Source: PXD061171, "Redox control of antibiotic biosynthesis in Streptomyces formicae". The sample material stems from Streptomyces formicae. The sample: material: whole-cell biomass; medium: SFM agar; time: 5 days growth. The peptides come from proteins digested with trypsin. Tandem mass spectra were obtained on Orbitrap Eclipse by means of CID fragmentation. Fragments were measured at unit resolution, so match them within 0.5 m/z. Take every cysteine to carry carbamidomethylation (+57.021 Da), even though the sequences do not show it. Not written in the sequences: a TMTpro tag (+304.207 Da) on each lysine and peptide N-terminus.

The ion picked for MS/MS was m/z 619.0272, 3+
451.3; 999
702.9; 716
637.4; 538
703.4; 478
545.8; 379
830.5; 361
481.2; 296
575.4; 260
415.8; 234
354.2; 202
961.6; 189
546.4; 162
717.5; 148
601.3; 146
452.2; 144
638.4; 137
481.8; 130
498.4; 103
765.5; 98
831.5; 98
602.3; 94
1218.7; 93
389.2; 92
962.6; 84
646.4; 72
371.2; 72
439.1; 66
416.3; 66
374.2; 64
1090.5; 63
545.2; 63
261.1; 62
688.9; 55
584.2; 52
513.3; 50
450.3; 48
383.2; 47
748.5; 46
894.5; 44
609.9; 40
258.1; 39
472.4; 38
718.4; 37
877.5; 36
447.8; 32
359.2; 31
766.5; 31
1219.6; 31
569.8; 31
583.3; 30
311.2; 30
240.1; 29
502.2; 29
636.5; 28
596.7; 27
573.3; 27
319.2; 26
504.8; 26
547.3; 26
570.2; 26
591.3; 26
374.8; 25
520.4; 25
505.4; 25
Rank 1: EIVALMEQWK
Confidence: 99%
Explained intensity: 68%
Neutral mass: 1854.060 Da
Order not fixed by the main ion series: E1-V3
Fragment matches:
451.3; 999 y1
702.9; 716 b9^2
637.4; 538 y2
703.4; 478 unassigned
545.8; 379 b7^2
830.5; 361 b5
481.2; 296 b6^2
575.4; 260 unassigned
415.8; 234 b5^2
354.2; 202 unassigned
961.6; 189 b6
546.4; 162 unassigned
717.5; 148 b4
601.3; 146 b8-H2O^2 or b8-NH3^2
452.2; 144 y1 13C
638.4; 137 y2 13C
481.8; 130 unassigned
498.4; 103 unassigned
765.5; 98 y3
831.5; 98 b5 13C
602.3; 94 unassigned
1218.7; 93 b8
389.2; 92 unassigned
962.6; 84 b6 13C
646.4; 72 b3
371.2; 72 unassigned
439.1; 66 unassigned
416.3; 66 unassigned
374.2; 64 unassigned
1090.5; 63 b7
545.2; 63 unassigned
261.1; 62 unassigned
688.9; 55 unassigned
584.2; 52 unassigned
513.3; 50 y5^2
450.3; 48 unassigned
383.2; 47 y3^2
748.5; 46 y3-NH3
894.5; 44 y4
609.9; 40 b8^2
258.1; 39 unassigned
472.4; 38 b6-H2O^2
718.4; 37 b4 13C
877.5; 36 y4-NH3
447.8; 32 y4^2
359.2; 31 unassigned
766.5; 31 y3 13C
1219.6; 31 b8 13C
569.8; 31 y6^2
583.3; 30 unassigned
311.2; 30 unassigned
240.1; 29 unassigned
502.2; 29 unassigned
636.5; 28 unassigned
596.7; 27 unassigned
573.3; 27 unassigned
319.2; 26 y2^2
504.8; 26 unassigned
547.3; 26 unassigned
570.2; 26 unassigned
591.3; 26 unassigned
374.8; 25 unassigned
520.4; 25 unassigned
505.4; 25 unassigned